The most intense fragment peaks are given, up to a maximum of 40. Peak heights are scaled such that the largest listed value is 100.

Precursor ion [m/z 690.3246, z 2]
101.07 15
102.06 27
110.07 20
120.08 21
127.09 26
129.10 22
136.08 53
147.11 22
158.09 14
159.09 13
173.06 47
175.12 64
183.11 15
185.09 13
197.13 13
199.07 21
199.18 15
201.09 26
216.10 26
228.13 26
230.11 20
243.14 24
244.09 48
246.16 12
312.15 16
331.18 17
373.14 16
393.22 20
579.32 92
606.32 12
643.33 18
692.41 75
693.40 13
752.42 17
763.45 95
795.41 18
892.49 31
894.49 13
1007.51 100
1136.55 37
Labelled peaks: y1+ +R 175.12 | y2+ +A 246.16 | y3+ +F 393.22 | y5+ +SV 579.32 | y6+ +I 692.41 | y7+ +A 763.45 | y8+ +E 892.49 | y9+ +D 1007.51 | y10+ +E 1136.55 | b2+ +DG 173.06 | b3+ +A 244.09 | b4+ +E 373.14 | y1-NH3+ 158.09 | a3+ 216.10 | AE internal 201.09 | Imm-E 102.06 | Imm-F 120.08
Ranking:
1. DGAEDEAISVFAR (prob. 0.99)
PTMs: none
Chemical formula: C58H90N16O23
Calculated monoisotopic mass: 1378.6365 Da
Error: -1.3 ppm
Share of listed intensity explained: 63%
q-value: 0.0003
Observed mass: 1378.635 Da
Residues whose order the peaks leave open: D1-G2, S9-V10

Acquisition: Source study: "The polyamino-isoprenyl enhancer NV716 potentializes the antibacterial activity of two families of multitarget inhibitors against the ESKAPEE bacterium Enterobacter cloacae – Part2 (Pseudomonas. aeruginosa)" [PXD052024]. Derived from Pseudomonas aeruginosa BWHPSA046. Conditions of this sample: strain: PAO1; material: total cell lysate; extract: streptavidin enrichment of desthiobiotin-clicked proteins. Digestion protease: trypsin. The measurements were made on Q Exactive Plus. Fragment m/z values are singly charged equivalents where a charge could be assigned, and as recorded otherwise.